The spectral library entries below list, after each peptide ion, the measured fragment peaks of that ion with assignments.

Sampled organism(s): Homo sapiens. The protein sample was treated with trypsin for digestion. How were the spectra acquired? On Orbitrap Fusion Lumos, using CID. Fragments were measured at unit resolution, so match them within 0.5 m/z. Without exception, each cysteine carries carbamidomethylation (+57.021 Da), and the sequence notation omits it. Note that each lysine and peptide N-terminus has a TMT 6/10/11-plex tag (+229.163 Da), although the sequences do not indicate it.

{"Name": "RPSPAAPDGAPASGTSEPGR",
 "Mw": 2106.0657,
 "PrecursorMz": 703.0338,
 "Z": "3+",
 "mz": [329.10, 470.76, 479.55, 480.23, 511.31, 512.25, 531.12, 539.84, 545.13, 561.35, 575.36, 607.07, 616.20, 622.73, 623.88, 624.83, 625.61, 639.36, 641.28, 645.04, 646.17, 649.50, 650.16, 654.64, 655.30, 657.02, 658.09, 659.08, 660.11, 663.63, 666.71, 667.44, 670.17, 671.30, 672.43, 673.33, 675.39, 676.29, 679.32, 680.50, 681.15, 681.97, 685.22, 686.19, 687.86, 688.63, 691.26, 694.32, 695.22, 697.01, 789.20, 790.19, 791.22, 809.35, 861.28, 889.93, 890.67, 904.14, 958.27, 959.28, 1086.34, 1087.30, 1149.46, 1150.48],
 "height": [148, 110, 115, 78, 685, 60, 152, 163, 56, 157, 632, 86, 56, 61, 92, 158, 149, 70, 77, 53, 81, 94, 78, 97, 93, 61, 102, 281, 166, 73, 63, 66, 50, 448, 138, 213, 92, 107, 49, 87, 82, 181, 1000, 313, 106, 60, 57, 893, 66, 65, 74, 179, 55, 111, 55, 270, 53, 52, 353, 153, 194, 116, 153, 94],
 "ann": ["y3", "y10-H2O 2+", "y10 2+", "", "b8 2+", "", "", "b9 2+", "y5", "", "b10 2+", "", "", "", "b11 2+", "", "", "", "", "", "y6", "", "", "", "", "", "", "b12 2+", "", "", "", "", "", "", "", "", "", "y15-H2O 2+", "", "", "", "", "y15 2+", "", "", "", "", "b13-NH3 2+ or b13-H2O 2+", "", "", "", "y8", "", "b6", "", "b17 2+", "", "", "y10", "y10 isotope", "y12", "y12 isotope", "b10", "b10 isotope"]}
P(correct): 99%

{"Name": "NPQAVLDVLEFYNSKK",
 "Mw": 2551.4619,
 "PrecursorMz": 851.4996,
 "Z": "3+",
 "mz": [343.14, 344.14, 376.16, 456.24, 533.80, 622.64, 623.33, 636.38, 640.24, 682.59, 687.32, 738.26, 739.31, 788.14, 793.45, 794.25, 795.71, 815.30, 819.09, 820.38, 821.14, 823.50, 824.66, 828.66, 829.52, 830.39, 831.25, 833.06, 833.91, 835.30, 836.34, 839.41, 842.24, 845.50, 902.73, 907.47, 934.46, 957.21, 967.33, 968.32, 976.32, 977.42, 978.36, 992.50, 1066.50, 1067.40, 1096.54, 1097.51, 1105.11, 1161.83, 1162.52, 1189.24, 1191.23, 1197.33, 1198.11, 1199.17, 1199.92, 1244.55, 1245.45, 1246.42, 1247.33, 1359.56, 1373.60, 1544.71],
 "height": [191, 231, 101, 165, 94, 120, 96, 161, 167, 108, 101, 137, 234, 162, 402, 91, 125, 94, 103, 150, 148, 134, 186, 116, 164, 263, 103, 124, 124, 182, 216, 221, 106, 89, 104, 159, 160, 138, 272, 102, 233, 253, 95, 163, 127, 206, 94, 209, 1000, 167, 119, 127, 117, 166, 382, 521, 273, 128, 283, 407, 111, 112, 90, 95],
 "ann": ["", "b1", "y1", "", "b8 2+", "", "", "", "b4", "", "y7 2+", "", "b5", "", "y9 2+", "", "", "", "", "y3", "", "", "", "", "", "", "", "", "", "", "", "", "", "precursor-H2O 3+", "", "y11 2+", "y4", "y12 2+", "b7", "b7 isotope", "", "", "", "y13 2+", "b8", "", "", "y5", "y15 2+", "", "", "", "", "", "", "", "", "y6", "", "", "", "", "y7", ""]}
P(correct): 99%